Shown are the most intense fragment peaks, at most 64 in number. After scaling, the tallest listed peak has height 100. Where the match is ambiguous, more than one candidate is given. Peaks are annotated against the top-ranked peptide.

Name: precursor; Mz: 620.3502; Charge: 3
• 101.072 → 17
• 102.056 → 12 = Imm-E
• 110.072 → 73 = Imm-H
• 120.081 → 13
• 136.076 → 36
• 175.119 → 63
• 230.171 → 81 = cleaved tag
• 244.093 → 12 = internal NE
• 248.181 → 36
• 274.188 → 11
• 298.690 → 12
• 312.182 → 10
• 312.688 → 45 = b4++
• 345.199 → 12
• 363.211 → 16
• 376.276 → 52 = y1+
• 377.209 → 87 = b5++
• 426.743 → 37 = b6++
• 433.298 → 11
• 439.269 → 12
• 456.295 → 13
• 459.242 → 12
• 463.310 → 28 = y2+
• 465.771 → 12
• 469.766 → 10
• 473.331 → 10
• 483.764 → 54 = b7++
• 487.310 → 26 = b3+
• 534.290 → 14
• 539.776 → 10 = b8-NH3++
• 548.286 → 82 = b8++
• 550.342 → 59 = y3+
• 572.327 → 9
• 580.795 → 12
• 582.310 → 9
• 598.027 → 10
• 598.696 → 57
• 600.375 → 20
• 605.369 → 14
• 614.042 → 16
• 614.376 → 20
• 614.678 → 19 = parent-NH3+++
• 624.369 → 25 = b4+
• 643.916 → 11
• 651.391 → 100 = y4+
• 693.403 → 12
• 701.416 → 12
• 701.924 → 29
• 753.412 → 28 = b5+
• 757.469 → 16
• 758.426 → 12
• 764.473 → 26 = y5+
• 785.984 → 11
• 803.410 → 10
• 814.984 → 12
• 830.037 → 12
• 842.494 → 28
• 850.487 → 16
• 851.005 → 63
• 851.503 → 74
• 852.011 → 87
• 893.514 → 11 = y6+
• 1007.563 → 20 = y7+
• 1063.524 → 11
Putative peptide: (tmt)-SLGHEVNELTSSK(tmt), firm, 99%
Modifications: a TMT 6/10/11-plex tag on the N-terminus and a TMT 6/10/11-plex tag on K13
Molecular formula: C74[13C]8H137N19[15N]2O27
Theoretical neutral mass: 1858.0202 Da
Bond coverage: 10 of 12
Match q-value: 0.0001
Organism: Rattus norvegicus
Precursor neutral mass: 1858.029 Da

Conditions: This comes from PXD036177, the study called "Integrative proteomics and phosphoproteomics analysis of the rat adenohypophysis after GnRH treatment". Sample: Rattus norvegicus. Experimental condition: material: adenohypophysis; multiplexed conditions: negative control and GnRH (gonadorelin) treated. Digestion protease: trypsin. Fragment spectra were generated by HCD and measured on Q Exactive HF.